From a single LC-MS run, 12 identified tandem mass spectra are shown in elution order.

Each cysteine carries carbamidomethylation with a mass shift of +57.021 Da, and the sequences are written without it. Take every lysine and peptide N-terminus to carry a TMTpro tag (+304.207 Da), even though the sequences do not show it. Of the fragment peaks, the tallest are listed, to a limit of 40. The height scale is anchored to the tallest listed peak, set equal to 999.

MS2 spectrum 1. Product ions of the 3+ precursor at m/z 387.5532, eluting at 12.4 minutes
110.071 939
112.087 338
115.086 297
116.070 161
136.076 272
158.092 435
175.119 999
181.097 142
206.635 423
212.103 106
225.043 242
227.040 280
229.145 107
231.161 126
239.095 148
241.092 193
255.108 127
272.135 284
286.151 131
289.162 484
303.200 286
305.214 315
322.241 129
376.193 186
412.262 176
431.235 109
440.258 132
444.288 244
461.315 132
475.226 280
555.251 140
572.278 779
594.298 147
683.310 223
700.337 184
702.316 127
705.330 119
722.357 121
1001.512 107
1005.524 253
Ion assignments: imm. R-NH3 = 112.087, y1-NH3 = 158.092, y1 = 175.119, b1 2+ = 231.161, y2-NH3 = 272.135, y2 = 289.162, tag ion = 305.214, b1 = 461.315, y4 = 475.226, y5-NH3 = 555.251, y5 = 572.278, y6-NH3 = 683.310, y6 = 700.337
Assignment: RQPGENR
How sure: very high, 98%
Other candidates: -
Precursor error: -0.4 ppm | Matched intensity: 45% | Neutral mass: 1159.638 Da

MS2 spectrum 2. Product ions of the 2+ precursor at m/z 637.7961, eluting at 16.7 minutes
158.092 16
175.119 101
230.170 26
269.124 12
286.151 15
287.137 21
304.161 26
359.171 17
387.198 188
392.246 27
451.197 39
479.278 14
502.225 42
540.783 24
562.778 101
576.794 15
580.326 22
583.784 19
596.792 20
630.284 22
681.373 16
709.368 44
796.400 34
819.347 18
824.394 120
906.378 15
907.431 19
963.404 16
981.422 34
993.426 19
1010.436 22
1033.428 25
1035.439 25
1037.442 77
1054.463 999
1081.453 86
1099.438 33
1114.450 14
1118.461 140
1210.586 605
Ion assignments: y1-NH3 = 158.092, y1 = 175.119, y2-H2O = 286.151, y2-NH3 = 287.137, y2 = 304.161, y3-CH4SO = 387.198, b1 = 392.246, y3 = 451.197, b2 = 479.278, y4-CH4SO = 502.225, b3 = 580.326, a4 = 681.373, b4 = 709.368, a5 = 796.400, y7-CH4SO = 819.347, b5 = 824.394, b6-CH4SO = 907.431
Assignment: SSTEDM[Oxidation]ER
How sure: high, 90%
Other candidates: -
Precursor error: -0.3 ppm | Matched intensity: 24% | Neutral mass: 1273.578 Da

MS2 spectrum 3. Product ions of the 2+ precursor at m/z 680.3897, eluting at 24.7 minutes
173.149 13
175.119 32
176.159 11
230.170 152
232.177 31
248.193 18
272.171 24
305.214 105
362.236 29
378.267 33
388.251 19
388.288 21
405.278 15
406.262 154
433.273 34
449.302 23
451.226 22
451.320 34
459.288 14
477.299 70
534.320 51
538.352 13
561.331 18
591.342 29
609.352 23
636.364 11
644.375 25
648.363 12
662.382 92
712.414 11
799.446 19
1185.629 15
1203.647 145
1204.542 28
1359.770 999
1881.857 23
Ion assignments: tag ion = 305.214, a1 = 405.278, b1 = 433.273, y1 = 451.320, y2 = 538.352, b2 = 561.331, b3 = 648.363, y4 = 712.414, y5 = 799.446, prec = 1359.770
Assignment: QQSSSSK
How sure: high, 90%
Other candidates: -
Precursor error: -0.2 ppm | Matched intensity: 53% | Neutral mass: 1358.765 Da

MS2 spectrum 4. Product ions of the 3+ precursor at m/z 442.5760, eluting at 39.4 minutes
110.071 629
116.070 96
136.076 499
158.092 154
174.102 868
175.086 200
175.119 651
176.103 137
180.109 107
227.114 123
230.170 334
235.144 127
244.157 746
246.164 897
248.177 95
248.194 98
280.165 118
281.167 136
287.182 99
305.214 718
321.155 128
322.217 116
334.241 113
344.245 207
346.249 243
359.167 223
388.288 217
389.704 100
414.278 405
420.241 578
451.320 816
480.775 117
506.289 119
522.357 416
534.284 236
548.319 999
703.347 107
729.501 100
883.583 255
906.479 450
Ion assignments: imm. Y = 136.076, y1-NH3 = 158.092, y1 = 175.119, tag ion = 305.214, y2-NH3 = 321.155, SRD internal = 359.167, b4 2+ = 389.704, b1 = 420.241, y4 = 548.319, y7 = 906.479
Assignment: DSRDPLYR
How sure: high, 90%
Other candidates: -
Precursor error: +0.1 ppm | Matched intensity: 35% | Neutral mass: 1324.706 Da

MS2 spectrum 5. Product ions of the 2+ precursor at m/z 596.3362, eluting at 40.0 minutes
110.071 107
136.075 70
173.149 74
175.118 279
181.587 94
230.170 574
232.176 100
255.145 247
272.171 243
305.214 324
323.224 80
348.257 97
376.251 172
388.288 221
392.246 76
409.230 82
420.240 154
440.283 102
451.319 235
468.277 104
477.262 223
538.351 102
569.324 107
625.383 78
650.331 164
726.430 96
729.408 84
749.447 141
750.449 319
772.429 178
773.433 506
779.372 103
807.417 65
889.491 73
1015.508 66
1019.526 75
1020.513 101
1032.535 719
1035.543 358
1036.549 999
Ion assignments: y1 = 175.118, y2-NH3 = 255.145, y2 = 272.171, tag ion = 305.214, a1 = 392.246, b1 = 420.240, b2 = 477.262, y7 = 772.429, b5 = 807.417
Assignment: DGQTTLPR
How sure: very high, 98%
Other candidates: -
Precursor error: -0.1 ppm | Matched intensity: 22% | Neutral mass: 1190.658 Da

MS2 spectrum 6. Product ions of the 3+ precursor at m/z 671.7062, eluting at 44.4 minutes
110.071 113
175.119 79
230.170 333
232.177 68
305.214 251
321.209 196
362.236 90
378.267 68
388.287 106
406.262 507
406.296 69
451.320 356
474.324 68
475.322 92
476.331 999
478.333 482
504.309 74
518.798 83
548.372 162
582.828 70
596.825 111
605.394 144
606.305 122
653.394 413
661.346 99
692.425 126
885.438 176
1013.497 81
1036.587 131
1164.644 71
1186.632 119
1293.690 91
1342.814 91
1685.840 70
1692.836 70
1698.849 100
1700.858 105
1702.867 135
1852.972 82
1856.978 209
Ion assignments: tag ion = 305.214, y1 = 451.320, y2 = 548.372, b8 2+ = 596.825, y3 = 605.394, b9 2+ = 661.346, y4 = 692.425
Assignment: RQGISSMQESGPK
How sure: high, 90%
Other candidates: -
Precursor error: -0.1 ppm | Matched intensity: 18% | Neutral mass: 2012.097 Da

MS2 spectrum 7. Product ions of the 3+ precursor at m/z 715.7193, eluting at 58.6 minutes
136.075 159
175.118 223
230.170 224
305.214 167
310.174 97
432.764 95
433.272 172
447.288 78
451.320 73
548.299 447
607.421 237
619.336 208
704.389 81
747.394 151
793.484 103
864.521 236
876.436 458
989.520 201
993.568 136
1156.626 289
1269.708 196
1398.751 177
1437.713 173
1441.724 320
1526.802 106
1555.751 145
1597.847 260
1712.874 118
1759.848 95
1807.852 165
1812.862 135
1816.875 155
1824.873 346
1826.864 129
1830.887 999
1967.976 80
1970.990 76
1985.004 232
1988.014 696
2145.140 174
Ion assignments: imm. Y = 136.075, y1 = 175.118, tag ion = 305.214, y5 2+ = 432.764, b1 = 433.272, b2 = 548.299, y2 = 607.421, b3 = 619.336, b4 = 747.394, y4 = 793.484, y5 = 864.521, b5 = 876.436, b6 = 989.520, y6 = 993.568, y7 = 1156.626, y8 = 1269.708, y9 = 1398.751, y10 = 1526.802, y11 = 1597.847, y12 = 1712.874, prec = 2145.140
Assignment: QDAQELYEAGEKR
How sure: very high, 99%
Other candidates: -
Precursor error: +0.1 ppm | Matched intensity: 50% | Neutral mass: 2144.136 Da

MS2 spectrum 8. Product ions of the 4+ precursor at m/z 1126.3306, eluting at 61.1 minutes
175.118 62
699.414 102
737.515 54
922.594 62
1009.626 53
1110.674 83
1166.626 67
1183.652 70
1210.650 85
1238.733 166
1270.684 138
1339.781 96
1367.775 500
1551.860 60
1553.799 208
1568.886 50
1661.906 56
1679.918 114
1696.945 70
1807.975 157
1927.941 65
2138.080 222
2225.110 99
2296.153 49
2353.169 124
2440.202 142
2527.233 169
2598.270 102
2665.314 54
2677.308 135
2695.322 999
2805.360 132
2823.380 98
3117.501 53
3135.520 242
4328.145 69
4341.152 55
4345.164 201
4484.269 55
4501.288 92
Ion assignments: y1 = 175.118, y7 = 699.414, b1 = 737.515, b3 = 922.594, b4 = 1009.626, b5 = 1110.674, y12-NH3 = 1166.626, y12 = 1183.652, b6 = 1238.733, y13 = 1270.684, a7 = 1339.781, b7 = 1367.775, b9 = 1551.860, y16 = 1553.799, b10-H2O = 1661.906, b10 = 1679.918, b11 = 1807.975, y20 = 1927.941, y22 = 2138.080, y23 = 2225.110, y24 = 2296.153, y25 = 2353.169, y26 = 2440.202, y27 = 2527.233, y28 = 2598.270, y29-H2O = 2677.308, y29 = 2695.322, y30-H2O = 2805.360, y30 = 2823.380, y33-H2O = 3117.501, y33 = 3135.520, b39 = 4328.145
Assignment: KANSTQEPSQQPASSGASPLSASEGPESPGSSRPSVAGLR
How sure: very high, 99%
Other candidates: -
Precursor error: +0.1 ppm | Matched intensity: 88% | Neutral mass: 4501.293 Da

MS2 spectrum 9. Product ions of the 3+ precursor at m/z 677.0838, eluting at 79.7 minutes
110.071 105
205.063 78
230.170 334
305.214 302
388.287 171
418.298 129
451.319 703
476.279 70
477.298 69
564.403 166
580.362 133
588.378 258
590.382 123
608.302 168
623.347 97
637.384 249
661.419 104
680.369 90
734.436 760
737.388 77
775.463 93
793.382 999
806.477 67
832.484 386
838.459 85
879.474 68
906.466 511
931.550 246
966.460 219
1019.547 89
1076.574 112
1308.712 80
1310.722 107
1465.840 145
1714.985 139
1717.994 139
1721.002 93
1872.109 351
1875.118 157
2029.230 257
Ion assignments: tag ion = 305.214, b1 = 418.298, y1 = 451.319, y2 = 564.403, y3-H2O = 661.419, y8 2+ = 806.477, b7 = 1465.840, prec = 2029.230
Assignment: IEKEELDLK
How sure: high, 90%
Other candidates: -
Precursor error: +0.4 ppm | Matched intensity: 22% | Neutral mass: 2028.230 Da

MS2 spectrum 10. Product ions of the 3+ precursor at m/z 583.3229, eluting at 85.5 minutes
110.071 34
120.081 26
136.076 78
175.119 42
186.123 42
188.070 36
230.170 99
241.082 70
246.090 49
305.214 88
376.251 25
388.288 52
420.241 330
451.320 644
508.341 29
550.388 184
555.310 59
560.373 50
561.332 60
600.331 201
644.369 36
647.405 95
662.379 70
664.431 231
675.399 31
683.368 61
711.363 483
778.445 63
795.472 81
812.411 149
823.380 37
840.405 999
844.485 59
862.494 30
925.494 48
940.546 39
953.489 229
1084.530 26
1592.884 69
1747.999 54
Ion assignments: imm. Y = 136.076, MN internal = 246.090, tag ion = 305.214, b1 = 420.241, y1 = 451.320, y2 = 550.388, a2 = 555.310, y3-NH3 = 647.405, y3 = 664.431, a3 = 683.368, b3 = 711.363, y4-NH3 = 778.445, y4 = 795.472, a4 = 812.411, b4-NH3 = 823.380, b4 = 840.405, a5 = 925.494, b5 = 953.489, b6 = 1084.530
Assignment: DYQELMNVK
How sure: very high, 99%
Other candidates: -
Precursor error: -0.2 ppm | Matched intensity: 77% | Neutral mass: 1746.947 Da

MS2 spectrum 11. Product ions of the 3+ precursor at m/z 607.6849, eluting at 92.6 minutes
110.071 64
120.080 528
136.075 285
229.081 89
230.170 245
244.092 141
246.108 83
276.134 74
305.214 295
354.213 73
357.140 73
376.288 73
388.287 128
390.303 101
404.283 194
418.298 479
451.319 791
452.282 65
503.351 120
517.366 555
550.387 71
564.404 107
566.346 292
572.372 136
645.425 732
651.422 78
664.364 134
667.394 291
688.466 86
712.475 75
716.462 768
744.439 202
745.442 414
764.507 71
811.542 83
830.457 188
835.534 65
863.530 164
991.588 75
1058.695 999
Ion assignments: imm. F = 120.080, imm. Y = 136.075, FQ internal = 276.134, tag ion = 305.214, a1 = 390.303, b1 = 418.298, y1 = 451.319, b2 = 517.366, y2 = 566.346, b3 = 645.425, y3 = 667.394, a4 = 688.466, b4 = 716.462, y4 = 830.457, a5 = 835.534, b5 = 863.530, b6 = 991.588
Assignment: LVQAFQYTDK
How sure: very high, 99%
Other candidates: -
Precursor error: -0.0 ppm | Matched intensity: 61% | Neutral mass: 1820.033 Da

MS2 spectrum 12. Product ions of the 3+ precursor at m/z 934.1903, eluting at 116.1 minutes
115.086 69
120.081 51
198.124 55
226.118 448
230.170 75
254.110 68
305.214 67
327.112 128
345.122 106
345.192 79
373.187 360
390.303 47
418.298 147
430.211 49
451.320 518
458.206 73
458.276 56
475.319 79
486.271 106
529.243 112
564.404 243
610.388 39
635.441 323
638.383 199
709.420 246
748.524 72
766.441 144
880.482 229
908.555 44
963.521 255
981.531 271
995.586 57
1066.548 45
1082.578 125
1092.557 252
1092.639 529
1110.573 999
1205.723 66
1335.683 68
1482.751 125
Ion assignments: imm. F = 120.081, PQ-CO internal = 198.124, PQ internal = 226.118, tag ion = 305.214, PSC-H2O internal = 327.112, PSC internal = 345.122, PQF internal = 373.187, a1 = 390.303, b1 = 418.298, y1 = 451.320, IPSC internal = 458.206, b2 = 475.319, PQFI internal = 486.271, PSCIA internal = 529.243, y2 = 564.404, a3 = 610.388, y3 = 635.441, b3 = 638.383, b4 = 709.420, y4 = 748.524, b5 = 766.441, b6 = 880.482, y5 = 908.555, b7-H2O = 963.521, b7 = 981.531, y6 = 995.586, a8 = 1082.578, b8-H2O = 1092.557, y7 = 1092.639, b8 = 1110.573, y8 = 1205.723, b10 = 1335.683, b11 = 1482.751
Assignment: LGYAGNTEPQFIIPSCIAIK
How sure: very high, 99%
Other candidates: -
Precursor error: +0.0 ppm | Matched intensity: 94% | Neutral mass: 2799.549 Da

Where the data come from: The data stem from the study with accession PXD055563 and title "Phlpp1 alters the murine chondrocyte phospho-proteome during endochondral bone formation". Organism: Mus musculus. Cell lysis in SDS/TEAB, S-trap trypsin digestion, TMTpro labelling, basic pH fractionation into 12 concatenated fractions; part analysed as total proteome, rest Fe-NTA phosphopeptide enriched; nanoLC C18 120 min gradient, Orbitrap Eclipse DDA. Sample conditions: material: chondrocytes; extract: total protein (unenriched); fraction: 04. The peptides result from digestion with trypsin.